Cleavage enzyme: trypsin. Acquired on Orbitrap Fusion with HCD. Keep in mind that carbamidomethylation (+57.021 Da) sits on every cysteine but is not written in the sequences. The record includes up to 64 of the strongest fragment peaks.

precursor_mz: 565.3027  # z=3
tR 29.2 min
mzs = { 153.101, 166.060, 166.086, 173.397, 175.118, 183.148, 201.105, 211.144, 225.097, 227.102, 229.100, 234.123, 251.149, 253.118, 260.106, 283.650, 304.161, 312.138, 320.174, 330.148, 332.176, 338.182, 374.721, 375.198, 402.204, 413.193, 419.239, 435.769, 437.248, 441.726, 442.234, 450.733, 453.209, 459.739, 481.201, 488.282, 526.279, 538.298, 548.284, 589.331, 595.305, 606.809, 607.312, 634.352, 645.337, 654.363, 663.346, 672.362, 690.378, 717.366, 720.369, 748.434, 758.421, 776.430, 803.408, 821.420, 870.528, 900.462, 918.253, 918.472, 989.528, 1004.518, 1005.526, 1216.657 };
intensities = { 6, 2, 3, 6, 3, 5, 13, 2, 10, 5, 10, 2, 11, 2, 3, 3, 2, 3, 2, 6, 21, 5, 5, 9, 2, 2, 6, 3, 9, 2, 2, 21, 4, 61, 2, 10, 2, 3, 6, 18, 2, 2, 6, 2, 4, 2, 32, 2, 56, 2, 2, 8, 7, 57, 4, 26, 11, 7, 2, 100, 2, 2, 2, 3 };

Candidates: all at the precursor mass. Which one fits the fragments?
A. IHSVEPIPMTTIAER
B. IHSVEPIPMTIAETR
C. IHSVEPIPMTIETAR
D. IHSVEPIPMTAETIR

Answer: A (IHSVEPIPMTTIAER). Matches among the b and y ions: 17 for A, 15 for B, 14 for C and 14 for D.

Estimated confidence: 0.99
Peak annotations: y1+ = 175.118, int(PI-CO) = 183.148, int(PM-CO) = 201.105, int(PI) = 211.144, int(HS) = 225.097, int(EP) = 227.102, int(PM) = 229.100, b2+ = 251.149, b5++ = 283.650, y2+ = 304.161, int(PMT-H2O) = 312.138, b3-H2O+ = 320.174, int(PMT) = 330.148, b6++ = 332.176, b3+ = 338.182, y3+ = 375.198, y7-H2O++ = 402.204, b4-H2O+ = 419.239, b4+ = 437.248, y8-H2O++ = 450.733, int(HSVE) = 453.209, y8++ = 459.739, y4+ = 488.282, b5-H2O+ = 548.284, y5+ = 589.331, b6-H2O+ = 645.337, b6+ = 663.346, y6-H2O+ = 672.362, y6+ = 690.378, a7+ = 748.434, b7-H2O+ = 758.421, b7+ = 776.430, y7-H2O+ = 803.408, y7+ = 821.420, y8-H2O+ = 900.462, y8+ = 918.472, b9+ = 1004.518, b9+ isotope = 1005.526